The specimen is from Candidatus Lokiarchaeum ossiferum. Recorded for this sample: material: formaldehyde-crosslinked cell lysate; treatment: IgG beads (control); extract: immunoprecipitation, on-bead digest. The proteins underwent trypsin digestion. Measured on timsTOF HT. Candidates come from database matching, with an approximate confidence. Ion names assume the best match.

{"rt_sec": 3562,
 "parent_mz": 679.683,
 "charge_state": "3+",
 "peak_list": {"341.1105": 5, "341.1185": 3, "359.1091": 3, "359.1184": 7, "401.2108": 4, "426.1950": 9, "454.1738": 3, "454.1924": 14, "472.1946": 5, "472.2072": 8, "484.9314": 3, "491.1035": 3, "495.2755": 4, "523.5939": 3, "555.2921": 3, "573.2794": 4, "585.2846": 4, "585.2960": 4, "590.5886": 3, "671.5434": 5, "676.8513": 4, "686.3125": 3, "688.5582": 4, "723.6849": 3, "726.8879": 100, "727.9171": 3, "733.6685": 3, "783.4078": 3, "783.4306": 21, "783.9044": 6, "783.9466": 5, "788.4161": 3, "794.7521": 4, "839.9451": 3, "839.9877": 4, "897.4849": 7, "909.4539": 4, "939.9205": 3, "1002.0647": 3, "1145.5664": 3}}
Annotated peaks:
726.8879	y12++
783.4306	y13++
454.1924	b4-H2O
472.2072	b4
897.4849	y15++
359.1184	b3
341.1105	b3-H2O
585.2846	b5
401.2108	y3
573.2794	y9++
1145.5664	y9
Call: ENDILPPLPLSHYFPER (0.90)
Mods: none; Chemical formula: C95H141N23O27; Intensity explained: 62%; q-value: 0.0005; Species: Candidatus Lokiarchaeum; Neutral mass: 2036.027 Da; Stretches of unproven order: E1-N2, P6-L8, P9-F14, P15-R17